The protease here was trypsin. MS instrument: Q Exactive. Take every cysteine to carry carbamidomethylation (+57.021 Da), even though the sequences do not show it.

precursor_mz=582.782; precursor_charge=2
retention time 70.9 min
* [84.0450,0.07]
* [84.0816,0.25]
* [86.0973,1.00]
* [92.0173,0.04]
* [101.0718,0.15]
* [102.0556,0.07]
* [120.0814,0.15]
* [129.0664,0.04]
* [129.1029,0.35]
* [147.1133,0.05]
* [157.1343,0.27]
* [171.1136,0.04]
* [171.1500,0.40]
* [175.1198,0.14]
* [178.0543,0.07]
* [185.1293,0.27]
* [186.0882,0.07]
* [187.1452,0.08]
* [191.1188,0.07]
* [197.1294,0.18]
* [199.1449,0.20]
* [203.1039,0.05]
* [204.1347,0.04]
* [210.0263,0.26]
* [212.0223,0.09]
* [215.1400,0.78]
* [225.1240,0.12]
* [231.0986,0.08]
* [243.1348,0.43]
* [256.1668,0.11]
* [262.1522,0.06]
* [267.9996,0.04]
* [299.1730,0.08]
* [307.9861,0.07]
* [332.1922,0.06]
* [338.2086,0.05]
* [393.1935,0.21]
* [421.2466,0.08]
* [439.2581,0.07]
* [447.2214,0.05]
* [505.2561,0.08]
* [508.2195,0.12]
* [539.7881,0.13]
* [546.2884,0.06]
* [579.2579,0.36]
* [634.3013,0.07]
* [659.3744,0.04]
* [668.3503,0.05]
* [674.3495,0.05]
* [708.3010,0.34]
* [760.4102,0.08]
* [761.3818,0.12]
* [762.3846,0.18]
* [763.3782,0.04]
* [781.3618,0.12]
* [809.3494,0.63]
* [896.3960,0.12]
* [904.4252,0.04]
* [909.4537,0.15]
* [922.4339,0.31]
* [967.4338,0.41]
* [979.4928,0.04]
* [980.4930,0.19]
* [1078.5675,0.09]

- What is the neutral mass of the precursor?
  It comes to 1163.549 Da, via (m/z − 1.00728) × 2.

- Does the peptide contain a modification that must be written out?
  The answer is no.

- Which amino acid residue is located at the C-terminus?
  Arginine, written R.

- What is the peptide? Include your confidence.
  ELLTEADMSR
Assignment confidence: firm
Other possibilities: n/a

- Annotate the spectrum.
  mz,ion
84.0450,imm(E-H2O)
86.0973,imm(L/I)
102.0556,a1
175.1198,y1
203.1039,int. TE-CO
215.1400,a2
225.1240,b2-H2O
231.0986,int. TE
243.1348,b2
262.1522,y2
338.2086,b3-H2O
393.1935,y3
439.2581,b4-H2O
508.2195,y4
579.2579,y5
708.3010,y6
809.3494,y7
904.4252,y8-H2O
922.4339,y8
Apparently also in the isolation window: KVSISKENTTIVDGAGK/3 at m/z 582.99, with y1 147.1133, y2 204.1347, y4 332.1922, y5 447.2214, y6 546.2884, y7 659.3744